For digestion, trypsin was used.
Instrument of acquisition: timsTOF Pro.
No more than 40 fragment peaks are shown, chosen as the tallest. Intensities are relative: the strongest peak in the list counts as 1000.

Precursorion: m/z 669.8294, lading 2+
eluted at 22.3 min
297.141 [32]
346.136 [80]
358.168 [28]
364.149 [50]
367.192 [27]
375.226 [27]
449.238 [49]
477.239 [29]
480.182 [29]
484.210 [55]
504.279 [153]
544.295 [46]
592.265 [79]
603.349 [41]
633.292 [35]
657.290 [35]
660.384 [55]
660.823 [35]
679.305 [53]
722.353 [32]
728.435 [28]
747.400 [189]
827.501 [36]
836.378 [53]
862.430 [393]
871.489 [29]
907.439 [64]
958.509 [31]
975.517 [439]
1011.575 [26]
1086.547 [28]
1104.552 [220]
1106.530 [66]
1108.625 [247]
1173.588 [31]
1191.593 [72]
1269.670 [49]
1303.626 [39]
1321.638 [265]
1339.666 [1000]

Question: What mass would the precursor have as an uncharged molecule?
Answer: In daltons, 1337.644, from (m/z − 1.00728) × 2.

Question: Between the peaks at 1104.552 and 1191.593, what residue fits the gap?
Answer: That is a gap of 87.041, so it matches serine (S) (residue mass 87.032).

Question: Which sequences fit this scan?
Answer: FSELDSGVEVTR
Match probability: 0.99
Not ruled out: -

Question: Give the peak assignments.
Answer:
b(3)-H2O	346.136
b(3)	364.149
a(4)	449.238
b(4)	477.239
y(4)	504.279
b(5)	592.265
y(5)	603.349
parent-H2O(2+)	660.823
b(6)	679.305
y(7)	747.400
y(8)	862.430
y(9)	975.517
y(10)-H2O	1086.547
y(10)	1104.552
y(11)-H2O	1173.588
y(11)	1191.593

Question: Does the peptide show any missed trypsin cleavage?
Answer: It has none.

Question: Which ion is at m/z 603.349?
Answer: m/z 603.349 is labelled y(5), which refers to the last 5 residues (VEVTR), charge 1+.

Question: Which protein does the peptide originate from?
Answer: Titin (AM587_10015213, A0A0W8D4M7), residues 6915 to 6926; number of other genes with the same peptide: 4.

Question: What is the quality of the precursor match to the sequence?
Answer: The calculated m/z equals 669.8304; accordingly, the error equals -1.5 ppm.